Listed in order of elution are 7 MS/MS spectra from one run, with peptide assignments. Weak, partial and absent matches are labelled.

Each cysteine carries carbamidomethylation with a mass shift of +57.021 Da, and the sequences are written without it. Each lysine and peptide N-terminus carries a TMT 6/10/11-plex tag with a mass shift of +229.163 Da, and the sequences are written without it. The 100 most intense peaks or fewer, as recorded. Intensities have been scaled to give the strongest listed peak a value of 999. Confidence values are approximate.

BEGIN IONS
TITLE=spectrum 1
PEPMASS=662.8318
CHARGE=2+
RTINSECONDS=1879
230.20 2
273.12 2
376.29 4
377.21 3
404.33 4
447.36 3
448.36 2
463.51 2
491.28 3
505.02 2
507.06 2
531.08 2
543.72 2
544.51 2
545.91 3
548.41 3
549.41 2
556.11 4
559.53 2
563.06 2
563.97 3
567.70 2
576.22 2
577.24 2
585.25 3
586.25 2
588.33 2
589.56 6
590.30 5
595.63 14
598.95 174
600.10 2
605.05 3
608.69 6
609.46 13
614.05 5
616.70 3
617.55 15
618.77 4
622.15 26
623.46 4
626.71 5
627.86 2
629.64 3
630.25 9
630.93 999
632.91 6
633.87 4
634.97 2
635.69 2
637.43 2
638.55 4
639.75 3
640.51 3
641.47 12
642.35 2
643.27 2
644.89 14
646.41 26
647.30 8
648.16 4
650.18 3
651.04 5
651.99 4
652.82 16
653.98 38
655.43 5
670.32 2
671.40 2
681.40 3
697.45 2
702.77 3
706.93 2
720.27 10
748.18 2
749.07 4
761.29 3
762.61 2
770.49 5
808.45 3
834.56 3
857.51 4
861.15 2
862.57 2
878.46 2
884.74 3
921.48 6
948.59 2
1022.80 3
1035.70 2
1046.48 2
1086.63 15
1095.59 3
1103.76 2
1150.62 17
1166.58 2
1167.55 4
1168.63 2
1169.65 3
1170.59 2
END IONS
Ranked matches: {"M[Oxidation]NGM[Oxidation]LLNDR": "60%", "other": "40%"}
Explained peaks: 653.98 -> precursor-H2O++

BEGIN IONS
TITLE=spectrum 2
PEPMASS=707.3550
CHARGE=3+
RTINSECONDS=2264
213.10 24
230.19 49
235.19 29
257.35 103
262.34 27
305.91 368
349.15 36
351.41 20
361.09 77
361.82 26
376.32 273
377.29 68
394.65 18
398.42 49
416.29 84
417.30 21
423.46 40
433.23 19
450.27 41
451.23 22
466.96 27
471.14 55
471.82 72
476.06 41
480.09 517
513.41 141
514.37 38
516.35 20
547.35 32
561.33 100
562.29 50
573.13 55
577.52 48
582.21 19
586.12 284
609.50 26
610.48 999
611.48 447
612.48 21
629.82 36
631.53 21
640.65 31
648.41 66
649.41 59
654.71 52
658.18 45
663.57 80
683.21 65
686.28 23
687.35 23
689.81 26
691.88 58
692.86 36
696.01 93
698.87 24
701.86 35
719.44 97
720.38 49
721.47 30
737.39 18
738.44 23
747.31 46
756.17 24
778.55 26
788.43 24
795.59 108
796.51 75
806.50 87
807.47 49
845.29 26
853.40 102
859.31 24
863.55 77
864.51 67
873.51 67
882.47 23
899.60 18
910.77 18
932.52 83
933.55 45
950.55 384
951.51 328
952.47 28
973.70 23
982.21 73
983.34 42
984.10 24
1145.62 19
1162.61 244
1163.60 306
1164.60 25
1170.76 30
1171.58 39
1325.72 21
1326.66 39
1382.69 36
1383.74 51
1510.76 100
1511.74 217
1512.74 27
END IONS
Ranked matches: {"ADMTASGSPDYGQPHK": "99%"}
Elemental formula: C85[13C]8H144N22[15N]2O30S | Mass error: +1.0 ppm | Explained intensity: 62%
Explained peaks: 257.35 -> y(2)++, 305.91 -> y(3)++, 376.32 -> y(1), 377.29 -> y(1) M+1, 416.29 -> b(2), 417.30 -> b(2) M+1, 480.09 -> y(6)++, 513.41 -> y(2), 514.37 -> y(2) M+1, 547.35 -> b(3), 586.12 -> y(8)++, 610.48 -> y(3), 611.48 -> y(3) M+1, 648.41 -> b(4), 663.57 -> b(11)++, 691.88 -> b(12)++, 719.44 -> b(5), 720.38 -> b(5) M+1, 738.44 -> y(4), 788.43 -> b(6)-H2O, 795.59 -> y(5), 806.50 -> b(6), 807.47 -> b(6) M+1, 853.40 -> y(14)++, 863.55 -> b(7), 932.52 -> b(8)-H2O, 933.55 -> b(8)-H2O M+1, 950.55 -> b(8), 1162.61 -> b(10), 1170.76 -> y(8), 1325.72 -> b(11), 1382.69 -> b(12), 1383.74 -> y(11)-H2O, 1510.76 -> b(13)

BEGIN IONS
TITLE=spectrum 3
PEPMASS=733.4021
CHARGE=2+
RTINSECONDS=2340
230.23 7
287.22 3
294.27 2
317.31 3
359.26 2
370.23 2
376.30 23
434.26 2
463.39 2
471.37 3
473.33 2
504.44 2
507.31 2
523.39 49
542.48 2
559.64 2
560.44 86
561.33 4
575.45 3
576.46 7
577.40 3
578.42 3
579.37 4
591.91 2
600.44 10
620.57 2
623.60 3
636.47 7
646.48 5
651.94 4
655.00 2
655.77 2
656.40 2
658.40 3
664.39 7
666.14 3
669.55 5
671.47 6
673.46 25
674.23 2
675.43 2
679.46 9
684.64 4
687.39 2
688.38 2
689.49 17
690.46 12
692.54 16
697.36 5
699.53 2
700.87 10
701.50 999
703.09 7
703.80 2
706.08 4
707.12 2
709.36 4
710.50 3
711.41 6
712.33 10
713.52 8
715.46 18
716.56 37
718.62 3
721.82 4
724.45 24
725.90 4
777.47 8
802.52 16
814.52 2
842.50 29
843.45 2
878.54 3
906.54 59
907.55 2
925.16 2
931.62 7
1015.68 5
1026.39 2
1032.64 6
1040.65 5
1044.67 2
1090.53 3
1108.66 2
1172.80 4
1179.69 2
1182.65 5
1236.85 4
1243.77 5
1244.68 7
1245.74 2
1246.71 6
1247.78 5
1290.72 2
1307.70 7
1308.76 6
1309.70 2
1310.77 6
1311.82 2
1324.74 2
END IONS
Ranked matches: {"GM[Oxidation]TELEPSK": "90%"}
Elemental formula: C57[13C]8H110N12[15N]2O21S | Mass error: -0.2 ppm | Explained intensity: 11%
Explained peaks: 376.30 -> y(1), 560.44 -> y(3), 561.33 -> y(3) M+1, 724.45 -> precursor-H2O++, 906.54 -> b(6), 907.55 -> b(6) M+1

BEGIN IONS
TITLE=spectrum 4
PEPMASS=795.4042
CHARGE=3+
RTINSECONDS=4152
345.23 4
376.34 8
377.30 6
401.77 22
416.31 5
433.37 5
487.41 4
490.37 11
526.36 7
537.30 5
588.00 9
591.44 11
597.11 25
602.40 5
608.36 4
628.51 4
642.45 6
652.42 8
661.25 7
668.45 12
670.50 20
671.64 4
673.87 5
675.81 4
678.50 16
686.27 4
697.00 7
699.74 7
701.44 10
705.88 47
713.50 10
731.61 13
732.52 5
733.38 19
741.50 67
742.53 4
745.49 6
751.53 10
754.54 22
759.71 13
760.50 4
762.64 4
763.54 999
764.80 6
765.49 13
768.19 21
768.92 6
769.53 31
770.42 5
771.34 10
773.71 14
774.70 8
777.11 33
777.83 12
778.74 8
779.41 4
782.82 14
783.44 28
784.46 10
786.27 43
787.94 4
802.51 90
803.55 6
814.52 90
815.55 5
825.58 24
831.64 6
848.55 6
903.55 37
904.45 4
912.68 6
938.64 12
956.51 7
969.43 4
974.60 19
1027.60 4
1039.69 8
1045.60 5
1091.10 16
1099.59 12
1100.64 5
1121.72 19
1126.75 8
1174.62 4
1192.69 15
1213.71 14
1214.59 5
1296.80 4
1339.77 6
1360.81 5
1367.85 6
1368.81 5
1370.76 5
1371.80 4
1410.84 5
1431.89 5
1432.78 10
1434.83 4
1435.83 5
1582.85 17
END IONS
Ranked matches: {"DAPEATPPIAM[Oxidation]AATPPASTSSR": "90%"}
Elemental formula: C98[13C]4H167N26[15N]O36S | Mass error: +0.6 ppm | Explained intensity: 21%
Explained peaks: 401.77 -> y(8)++, 670.50 -> b(11)++, 705.88 -> b(12)++, 741.50 -> b(13)++, 777.11 -> y(16)-H2O++, 786.27 -> y(16)++, 802.51 -> y(8), 803.55 -> y(8) M+1, 814.52 -> b(6), 815.55 -> b(6) M+1, 903.55 -> y(9), 904.45 -> y(9) M+1

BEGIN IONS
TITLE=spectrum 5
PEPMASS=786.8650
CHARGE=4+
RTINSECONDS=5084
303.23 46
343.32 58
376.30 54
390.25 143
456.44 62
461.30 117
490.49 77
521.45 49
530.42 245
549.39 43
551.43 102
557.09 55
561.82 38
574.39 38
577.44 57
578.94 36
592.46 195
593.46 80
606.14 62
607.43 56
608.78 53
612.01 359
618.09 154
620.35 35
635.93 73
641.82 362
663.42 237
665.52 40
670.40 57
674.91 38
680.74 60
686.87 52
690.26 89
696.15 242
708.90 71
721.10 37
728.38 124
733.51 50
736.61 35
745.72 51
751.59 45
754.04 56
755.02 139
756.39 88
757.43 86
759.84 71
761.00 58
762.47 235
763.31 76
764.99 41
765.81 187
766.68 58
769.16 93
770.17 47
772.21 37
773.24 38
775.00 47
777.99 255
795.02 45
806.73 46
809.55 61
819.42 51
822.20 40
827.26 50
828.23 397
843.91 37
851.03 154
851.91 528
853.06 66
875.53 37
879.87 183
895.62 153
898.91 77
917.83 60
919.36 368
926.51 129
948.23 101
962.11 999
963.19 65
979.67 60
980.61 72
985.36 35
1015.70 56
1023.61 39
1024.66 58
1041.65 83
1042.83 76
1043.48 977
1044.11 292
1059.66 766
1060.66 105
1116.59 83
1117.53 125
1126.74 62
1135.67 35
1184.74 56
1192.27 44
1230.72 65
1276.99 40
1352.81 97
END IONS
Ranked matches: {"TM[Oxidation]NNSAENHTANSSM[Oxidation]AYPSLVAMASQR": "98%"}
Elemental formula: C124[13C]4H207N38[15N]O47S3 | Mass error: +1.1 ppm | Explained intensity: 46%
Explained peaks: 303.23 -> y(2), 390.25 -> y(3), 461.30 -> y(4), 530.42 -> y(10)++, 592.46 -> y(5) or b(3), 612.01 -> y(11)++, 663.42 -> y(6), 721.10 -> y(13)++, 762.47 -> y(7), 763.31 -> y(7) M+1, 765.81 -> b(12)++, 809.55 -> b(13)++, 851.91 -> y(24)+++, 875.53 -> y(8), 926.51 -> b(15)++, 962.11 -> b(16)++, 1041.65 -> y(10)-H2O, 1043.48 -> b(17)++, 1059.66 -> y(10), 1060.66 -> y(10) M+1, 1135.67 -> b(19)++, 1192.27 -> b(20)++

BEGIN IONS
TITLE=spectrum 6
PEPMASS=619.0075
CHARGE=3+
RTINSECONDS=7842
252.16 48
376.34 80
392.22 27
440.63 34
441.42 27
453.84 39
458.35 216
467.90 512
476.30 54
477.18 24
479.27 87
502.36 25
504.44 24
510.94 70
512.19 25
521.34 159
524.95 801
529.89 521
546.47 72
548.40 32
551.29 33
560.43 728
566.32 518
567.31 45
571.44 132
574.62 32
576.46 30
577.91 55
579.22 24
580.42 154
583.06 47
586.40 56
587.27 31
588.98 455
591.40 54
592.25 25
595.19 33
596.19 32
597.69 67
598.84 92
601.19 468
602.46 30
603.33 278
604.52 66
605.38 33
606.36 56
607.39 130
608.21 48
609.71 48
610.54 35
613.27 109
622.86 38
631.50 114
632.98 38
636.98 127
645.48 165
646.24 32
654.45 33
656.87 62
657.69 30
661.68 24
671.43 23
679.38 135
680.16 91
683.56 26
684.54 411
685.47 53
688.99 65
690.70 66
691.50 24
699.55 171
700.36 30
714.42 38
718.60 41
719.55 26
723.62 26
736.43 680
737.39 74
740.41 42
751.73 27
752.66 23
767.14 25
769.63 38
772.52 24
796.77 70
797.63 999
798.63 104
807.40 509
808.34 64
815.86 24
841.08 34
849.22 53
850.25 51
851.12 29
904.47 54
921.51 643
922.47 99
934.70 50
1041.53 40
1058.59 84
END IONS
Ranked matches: {"LDILIHNAGISSCGR": "99%"}
Elemental formula: C76[13C]4H136N23[15N]O24S | Mass error: +1.2 ppm | Explained intensity: 68%
Explained peaks: 392.22 -> y(3), 458.35 -> b(2), 467.90 -> b(6)++, 479.27 -> y(4), 524.95 -> b(7)++, 529.89 -> y(10)++, 560.43 -> b(8)++, 566.32 -> y(5), 567.31 -> y(5) M+1, 571.44 -> b(3), 586.40 -> y(11)++, 588.98 -> b(9)++, 613.27 -> precursor-H2O+++, 645.48 -> b(10)++, 679.38 -> y(6), 684.54 -> b(4), 685.47 -> b(4) M+1, 688.99 -> b(11)++, 699.55 -> y(13)++, 736.43 -> y(7), 737.39 -> y(7) M+1, 797.63 -> b(5), 798.63 -> b(5) M+1, 807.40 -> y(8), 808.34 -> y(8) M+1, 841.08 -> b(14)++, 921.51 -> y(9), 922.47 -> y(9) M+1, 934.70 -> b(6), 1058.59 -> y(10)

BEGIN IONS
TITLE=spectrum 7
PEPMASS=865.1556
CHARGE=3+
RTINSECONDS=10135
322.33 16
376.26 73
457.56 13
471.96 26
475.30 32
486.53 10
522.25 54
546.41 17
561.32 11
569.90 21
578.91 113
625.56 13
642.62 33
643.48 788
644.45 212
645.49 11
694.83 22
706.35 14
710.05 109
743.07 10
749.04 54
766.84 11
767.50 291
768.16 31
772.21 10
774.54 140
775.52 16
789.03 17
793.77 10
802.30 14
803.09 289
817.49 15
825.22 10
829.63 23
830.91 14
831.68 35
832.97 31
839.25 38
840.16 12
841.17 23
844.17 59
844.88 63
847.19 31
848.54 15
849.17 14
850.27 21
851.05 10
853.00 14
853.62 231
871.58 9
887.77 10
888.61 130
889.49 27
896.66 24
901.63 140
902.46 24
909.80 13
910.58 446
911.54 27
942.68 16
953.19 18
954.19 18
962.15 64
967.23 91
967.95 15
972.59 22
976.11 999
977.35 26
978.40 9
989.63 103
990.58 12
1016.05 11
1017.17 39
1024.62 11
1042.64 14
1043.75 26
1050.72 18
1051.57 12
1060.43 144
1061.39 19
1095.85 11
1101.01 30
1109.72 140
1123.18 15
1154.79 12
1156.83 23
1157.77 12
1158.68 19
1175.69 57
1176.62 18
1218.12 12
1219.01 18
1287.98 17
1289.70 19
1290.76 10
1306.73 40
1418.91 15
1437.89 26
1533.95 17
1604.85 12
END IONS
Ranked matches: {"KGQAVTLMMDATNMPAVK": "99%"}
Elemental formula: C104[13C]12H200N25[15N]3O31S3 | Mass error: +1.5 ppm | Explained intensity: 57%
Explained peaks: 376.26 -> y(1), 471.96 -> b(5)++, 475.30 -> y(2), 578.91 -> b(7)++, 643.48 -> y(4), 710.05 -> b(9)++, 767.50 -> b(10)++, 774.54 -> y(5), 775.52 -> y(5) M+1, 803.09 -> b(11)++, 853.62 -> b(12)++, 888.61 -> y(6), 889.49 -> y(6) M+1, 901.63 -> b(13)-H2O++, 910.58 -> b(13)++, 967.23 -> b(14)-H2O++ or y(16)-NH3++, 972.59 -> y(7)-NH3, 989.63 -> y(7), 990.58 -> y(7) M+1, 1043.75 -> b(6), 1060.43 -> b(16)++, 1109.72 -> b(17)++, 1156.83 -> b(7), 1157.77 -> b(7) M+1, 1175.69 -> y(9), 1176.62 -> y(9) M+1, 1306.73 -> y(10), 1437.89 -> y(11)

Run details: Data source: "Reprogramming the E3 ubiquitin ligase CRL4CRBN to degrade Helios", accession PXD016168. Derived from Homo sapiens. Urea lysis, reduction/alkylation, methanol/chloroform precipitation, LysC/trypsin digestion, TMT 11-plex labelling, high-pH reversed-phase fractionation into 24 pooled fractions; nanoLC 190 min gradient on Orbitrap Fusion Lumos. The sample: run type: fraction series; strain: Jurkat; material: cells; health: T-cell acute lymphoblastic leukemia cell line; time: 4 hours; tmt channels: vehicle (DMSO) x3, ALV1 1 µM, ALV2 1 µM; fraction: 19. Peptides were generated by digestion with trypsin. MS/MS on Orbitrap Fusion Lumos, fragmentation by CID. The fragment scans are low resolution (about ±0.5 m/z).